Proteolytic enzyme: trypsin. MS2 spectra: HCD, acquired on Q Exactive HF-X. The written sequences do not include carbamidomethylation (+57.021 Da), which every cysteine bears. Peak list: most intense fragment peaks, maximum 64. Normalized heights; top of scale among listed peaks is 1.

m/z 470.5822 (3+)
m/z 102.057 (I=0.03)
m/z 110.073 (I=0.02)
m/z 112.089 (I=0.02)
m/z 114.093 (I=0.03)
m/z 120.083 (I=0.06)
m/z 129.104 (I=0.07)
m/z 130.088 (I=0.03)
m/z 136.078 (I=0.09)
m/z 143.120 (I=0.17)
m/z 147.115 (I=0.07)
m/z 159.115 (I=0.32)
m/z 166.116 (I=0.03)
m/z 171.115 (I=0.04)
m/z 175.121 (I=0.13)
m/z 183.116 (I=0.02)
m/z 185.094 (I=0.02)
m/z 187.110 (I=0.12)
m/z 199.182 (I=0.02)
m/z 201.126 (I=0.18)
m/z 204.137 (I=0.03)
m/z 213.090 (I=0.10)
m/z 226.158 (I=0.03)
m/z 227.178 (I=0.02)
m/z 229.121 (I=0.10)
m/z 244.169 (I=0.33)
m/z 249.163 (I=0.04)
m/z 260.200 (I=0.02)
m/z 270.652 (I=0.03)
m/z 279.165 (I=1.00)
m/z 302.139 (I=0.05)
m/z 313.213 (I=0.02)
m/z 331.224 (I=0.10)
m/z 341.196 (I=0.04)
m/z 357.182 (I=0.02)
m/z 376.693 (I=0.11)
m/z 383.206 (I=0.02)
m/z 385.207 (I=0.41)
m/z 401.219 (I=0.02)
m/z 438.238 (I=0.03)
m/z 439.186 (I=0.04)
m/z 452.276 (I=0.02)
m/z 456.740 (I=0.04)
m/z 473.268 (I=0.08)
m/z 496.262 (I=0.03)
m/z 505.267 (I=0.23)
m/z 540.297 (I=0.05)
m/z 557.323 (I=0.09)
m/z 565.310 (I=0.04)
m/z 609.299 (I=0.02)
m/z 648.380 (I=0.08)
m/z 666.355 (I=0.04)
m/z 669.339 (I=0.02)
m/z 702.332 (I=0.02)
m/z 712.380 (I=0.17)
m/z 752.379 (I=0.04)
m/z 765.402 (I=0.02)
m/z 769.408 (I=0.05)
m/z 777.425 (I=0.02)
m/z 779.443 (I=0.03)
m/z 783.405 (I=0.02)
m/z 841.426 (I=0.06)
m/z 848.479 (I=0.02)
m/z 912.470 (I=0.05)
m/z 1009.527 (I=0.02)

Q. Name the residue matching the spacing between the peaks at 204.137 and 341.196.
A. A residue mass of 137.059, that of histidine (H), matches the observed gap of 137.059.

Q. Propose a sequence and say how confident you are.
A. SVDVPPIVM(+15.99)DHGK
Posterior probability: 0.99

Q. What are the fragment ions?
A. [(110.073, "immonium H"), (129.104, "y1-18"), (130.088, "y1-17"), (147.115, "y1"), (159.115, "a2"), (187.110, "b2"), (204.137, "y2"), (302.139, "b3"), (341.196, "y3"), (456.740, "y8^2"), (473.268, "y9-64^2"), (496.262, "y9-18^2"), (505.267, "y9^2"), (669.339, "int PPIVM(+15.99)D"), (702.332, "y6"), (848.479, "y8-64"), (912.470, "y8"), (1009.527, "y9")]

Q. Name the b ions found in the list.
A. b2 and b3.

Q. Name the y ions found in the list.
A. y1, y2, y3, y6, y8 and y9.

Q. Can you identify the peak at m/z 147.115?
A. Assignment for m/z 147.115: y1, i.e. the last residue (K), charge 1+.